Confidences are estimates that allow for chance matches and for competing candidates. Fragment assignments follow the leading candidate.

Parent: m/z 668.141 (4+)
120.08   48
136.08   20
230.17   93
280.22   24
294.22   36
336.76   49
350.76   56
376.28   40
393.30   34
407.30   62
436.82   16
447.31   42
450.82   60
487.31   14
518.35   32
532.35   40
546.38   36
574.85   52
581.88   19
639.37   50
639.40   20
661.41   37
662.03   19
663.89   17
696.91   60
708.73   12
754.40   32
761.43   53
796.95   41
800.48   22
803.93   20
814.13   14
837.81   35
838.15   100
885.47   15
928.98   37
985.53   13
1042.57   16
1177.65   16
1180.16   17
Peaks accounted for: 376.28 (y1), 447.31 (y2), 546.38 (y3), 661.41 (y4), 574.85 (y8^2), 639.37 (y9^2), 754.40 (y11^2), 803.93 (y12^2), 885.47 (y13^2), 928.98 (y14^2), 985.53 (y15^2), 294.22 (b1^2), 350.76 (b2^2), 407.30 (b3^2), 450.82 (b4^2), 532.35 (b5^2), 581.88 (b6^2), 639.40 (b7^2), 696.91 (b8^2), 761.43 (b9^2), 796.95 (b10^2), 708.73 (b14^3), 800.48 (y5-NH3), 663.89 (parent-NH3^4), 120.08 (F immonium), 136.08 (Y immonium), 230.17 (tag ion)
Putative peptide: (+229.16)-K(+229.16)LLSYVDDEAFIRDVAK(+229.16)
Conf.: almost certain, 99%
Calculated monoisotopic mass: 2668.5408 Da; Matched intensity: 73%; Backbone bonds with an ion: 14 of 16; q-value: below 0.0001; Measured neutral mass: 2668.535 Da; Stretches of unproven order: F11-R13

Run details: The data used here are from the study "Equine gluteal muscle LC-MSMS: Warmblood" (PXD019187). Sample organism: Equus caballus. Experimental condition: strain: Warmblood; material: gluteus medius muscle; mixed groups: myofibrillar myopathy and control horses in one TMT10 set; extract: RIPA buffer protein extract, tryptic peptides. The digestion used trypsin. Measured on Q Exactive HF.